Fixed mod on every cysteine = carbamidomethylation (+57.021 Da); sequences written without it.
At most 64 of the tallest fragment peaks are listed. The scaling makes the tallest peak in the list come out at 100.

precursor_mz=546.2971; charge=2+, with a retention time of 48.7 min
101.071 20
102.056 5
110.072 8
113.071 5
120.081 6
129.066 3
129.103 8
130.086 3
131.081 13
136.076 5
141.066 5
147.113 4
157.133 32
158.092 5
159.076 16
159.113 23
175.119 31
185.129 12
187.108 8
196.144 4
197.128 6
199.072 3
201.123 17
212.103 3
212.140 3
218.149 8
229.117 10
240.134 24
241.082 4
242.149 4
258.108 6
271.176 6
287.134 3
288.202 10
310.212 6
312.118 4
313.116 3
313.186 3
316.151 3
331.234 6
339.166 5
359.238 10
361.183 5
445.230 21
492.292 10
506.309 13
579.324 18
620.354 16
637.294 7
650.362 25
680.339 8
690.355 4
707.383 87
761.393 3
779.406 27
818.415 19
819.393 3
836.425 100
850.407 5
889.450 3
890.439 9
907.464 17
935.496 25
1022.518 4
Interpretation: ALQEASGFIR
Estimated probability: 0.99
Modifications: none
Chemical formula: C48H78N14O15
Intensity explained: 33%
Backbone bonds with an ion: 7 of 9
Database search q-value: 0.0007
Residues whose order the peaks leave open: A1-L2, G7-F8
Fragment ions: 175.119 is y1 +R, 288.202 is y2 +I, 492.292 is y4 +GF, 579.324 is y5 +S, 650.362 is y6 +A, 779.406 is y7 +E, 907.464 is y8 +Q, 185.129 is b2 +AL, 313.186 is b3 +Q, 158.092 is y1-NH3, 271.176 is y2-NH3, 761.393 is y7-H2O, 889.450 is y8-H2O, 890.439 is y8-NH3, 445.230 is y8-H2O²⁺, 157.133 is a2, 101.071 is imm(Q), 102.056 is imm(E), 120.081 is imm(F)

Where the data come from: Proteolytic enzyme: trypsin. Acquisition details: instrument Q Exactive HF, fragmentation HCD.